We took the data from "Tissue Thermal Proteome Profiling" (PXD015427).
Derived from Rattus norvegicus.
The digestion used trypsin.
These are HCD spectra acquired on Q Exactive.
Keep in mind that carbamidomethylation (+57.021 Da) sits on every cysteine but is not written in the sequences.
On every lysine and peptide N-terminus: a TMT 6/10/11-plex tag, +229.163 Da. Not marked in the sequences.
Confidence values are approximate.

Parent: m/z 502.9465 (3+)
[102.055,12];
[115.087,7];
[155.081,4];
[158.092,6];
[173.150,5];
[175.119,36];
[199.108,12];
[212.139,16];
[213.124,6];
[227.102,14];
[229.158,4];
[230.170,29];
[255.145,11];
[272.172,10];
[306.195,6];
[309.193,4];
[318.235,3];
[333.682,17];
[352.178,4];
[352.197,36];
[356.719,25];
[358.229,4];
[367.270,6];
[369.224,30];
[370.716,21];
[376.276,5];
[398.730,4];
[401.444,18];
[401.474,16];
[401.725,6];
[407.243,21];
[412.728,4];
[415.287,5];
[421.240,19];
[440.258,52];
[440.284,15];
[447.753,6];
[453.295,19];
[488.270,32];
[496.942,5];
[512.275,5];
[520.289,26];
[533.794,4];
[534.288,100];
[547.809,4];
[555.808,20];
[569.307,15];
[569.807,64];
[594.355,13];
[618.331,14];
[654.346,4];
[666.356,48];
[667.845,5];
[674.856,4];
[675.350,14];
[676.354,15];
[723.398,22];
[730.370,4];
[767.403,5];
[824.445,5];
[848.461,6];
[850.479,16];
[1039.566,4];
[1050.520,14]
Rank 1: ARPGETPEAPPR
Confidence in the match: 0.99
Modifications: only the fixed ones | Elemental formula: C62[13C]4H108N19[15N]O20 | Monoisotopic mass: 1505.8153 Da | Intensity explained: 65% | Cleavages seen: 9 of 11 | Protein: EH domain binding protein 1-like 1 (Ehbp1l1, A0A8I5ZY32) | Protein positions: 455-466 | Species: Rattus norvegicus | Order not shown by the fragments: A1-R2, P3-G4
Peak labels:
[102.055,12] [E immonium];
[115.087,7] [n/a];
[155.081,4] [int PG];
[158.092,6] [y1-17];
[173.150,5] [n/a];
[175.119,36] [y1];
[199.108,12] [int TP];
[212.139,16] [n/a];
[213.124,6] [n/a];
[227.102,14] [int PE];
[229.158,4] [b2^2];
[230.170,29] [tag ion];
[255.145,11] [y2-17];
[272.172,10] [y2];
[306.195,6] [b4^2];
[309.193,4] [n/a];
[318.235,3] [n/a];
[333.682,17] [y6^2];
[352.178,4] [n/a];
[352.197,36] [y3-17];
[356.719,25] [n/a];
[358.229,4] [n/a];
[367.270,6] [n/a];
[369.224,30] [y3];
[370.716,21] [b5^2];
[376.276,5] [n/a];
[398.730,4] [n/a];
[401.444,18] [n/a];
[401.474,16] [n/a];
[401.725,6] [n/a];
[407.243,21] [n/a];
[412.728,4] [b6-17^2];
[415.287,5] [n/a];
[421.240,19] [b6^2];
[440.258,52] [y4];
[440.284,15] [b2-17];
[447.753,6] [n/a];
[453.295,19] [n/a];
[488.270,32] [n/a];
[496.942,5] [precursor-18^3];
[512.275,5] [n/a];
[520.289,26] [n/a];
[533.794,4] [n/a];
[534.288,100] [b8^2];
[547.809,4] [n/a];
[555.808,20] [n/a];
[569.307,15] [y5];
[569.807,64] [b9^2];
[594.355,13] [b4-17];
[618.331,14] [b10^2];
[654.346,4] [n/a];
[666.356,48] [y6];
[667.845,5] [n/a];
[674.856,4] [n/a];
[675.350,14] [n/a];
[676.354,15] [n/a];
[723.398,22] [b5-17];
[730.370,4] [n/a];
[767.403,5] [y7];
[824.445,5] [b6-17];
[848.461,6] [n/a];
[850.479,16] [n/a];
[1039.566,4] [n/a];
[1050.520,14] [y10]